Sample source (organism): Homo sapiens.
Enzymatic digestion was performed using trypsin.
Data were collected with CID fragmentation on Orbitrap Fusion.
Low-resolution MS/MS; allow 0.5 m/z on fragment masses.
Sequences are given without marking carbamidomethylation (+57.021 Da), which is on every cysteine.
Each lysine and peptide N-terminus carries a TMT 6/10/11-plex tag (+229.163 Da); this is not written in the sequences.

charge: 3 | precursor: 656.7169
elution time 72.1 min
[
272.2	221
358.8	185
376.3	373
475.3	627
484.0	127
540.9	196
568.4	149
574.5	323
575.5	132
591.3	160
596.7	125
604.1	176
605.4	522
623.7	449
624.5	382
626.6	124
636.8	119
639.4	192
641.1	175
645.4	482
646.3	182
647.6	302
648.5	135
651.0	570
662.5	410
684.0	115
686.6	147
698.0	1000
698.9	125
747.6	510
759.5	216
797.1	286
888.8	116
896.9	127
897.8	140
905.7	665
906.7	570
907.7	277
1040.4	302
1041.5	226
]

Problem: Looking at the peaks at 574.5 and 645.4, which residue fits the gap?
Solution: Between the peaks lies a gap of 70.9, matching alanine (A), for which the residue mass is 71.0.

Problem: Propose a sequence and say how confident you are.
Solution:
#1 KEYSNENAVVK (very strong, 99%)

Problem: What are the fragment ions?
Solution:
ion	m/z
b2++	358.8
y1	376.3
y2	475.3
b4++	484.0
b5++	540.9
y3	574.5
y3 M+1	575.5
b6++	605.4
y4	645.4
y4 M+1	646.3
prec-H2O+++	651.0
b7++	662.5
b8++	698.0
b9++	747.6
y5	759.5
b10++	797.1

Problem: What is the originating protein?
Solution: Receptor-interacting serine/threonine-protein kinase 1 (RIPK1, Q13546), residues 306 to 316.